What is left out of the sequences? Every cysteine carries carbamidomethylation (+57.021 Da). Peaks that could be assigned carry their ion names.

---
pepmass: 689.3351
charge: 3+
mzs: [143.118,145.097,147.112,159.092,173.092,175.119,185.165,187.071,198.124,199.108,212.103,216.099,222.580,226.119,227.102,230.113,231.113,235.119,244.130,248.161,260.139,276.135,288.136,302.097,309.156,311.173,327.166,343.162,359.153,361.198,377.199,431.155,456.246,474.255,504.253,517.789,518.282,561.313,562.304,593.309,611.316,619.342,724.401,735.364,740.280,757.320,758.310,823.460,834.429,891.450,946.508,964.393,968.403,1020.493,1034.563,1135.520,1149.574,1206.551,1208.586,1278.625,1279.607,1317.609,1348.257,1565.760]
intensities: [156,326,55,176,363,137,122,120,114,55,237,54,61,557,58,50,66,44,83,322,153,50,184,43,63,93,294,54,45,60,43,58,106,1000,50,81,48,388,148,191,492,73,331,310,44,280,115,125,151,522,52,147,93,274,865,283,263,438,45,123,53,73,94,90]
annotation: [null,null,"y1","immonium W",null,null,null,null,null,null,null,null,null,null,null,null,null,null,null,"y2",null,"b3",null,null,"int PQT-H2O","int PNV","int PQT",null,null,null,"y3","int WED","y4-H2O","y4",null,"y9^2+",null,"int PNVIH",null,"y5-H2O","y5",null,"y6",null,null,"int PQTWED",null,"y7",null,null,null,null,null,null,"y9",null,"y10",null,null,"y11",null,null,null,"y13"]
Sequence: GAFPQTWEDPNVIHPETK
Estimated confidence: 99%
PTMs: none | Formula: C94H136N24O29 | Precursor error: -3.4 ppm | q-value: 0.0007 | Protein match: Inorganic pyrophosphatase (BJF96_g1998, A0A2J8CCJ2) | Position in protein: 97-114 | Measured neutral mass: 2064.983 Da | Peptide ends: one end was not made by the enzyme | Residues the ladder does not order: G1-F3, P4-Q5, T6-W7, P10-N11

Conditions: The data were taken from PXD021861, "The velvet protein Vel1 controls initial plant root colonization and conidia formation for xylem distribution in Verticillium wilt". Species of origin: Verticillium dahliae JR2. Sample details: strain: JR2; material: mycelium; medium: potato dextrose medium; time: 72 h growth; extract: GFP-Trap affinity pull-down. Peptides were produced with trypsin as the protease. What were the spectra measured on? Q Exactive HF. Fragment m/z values are singly charged equivalents where a charge could be assigned, and as recorded otherwise.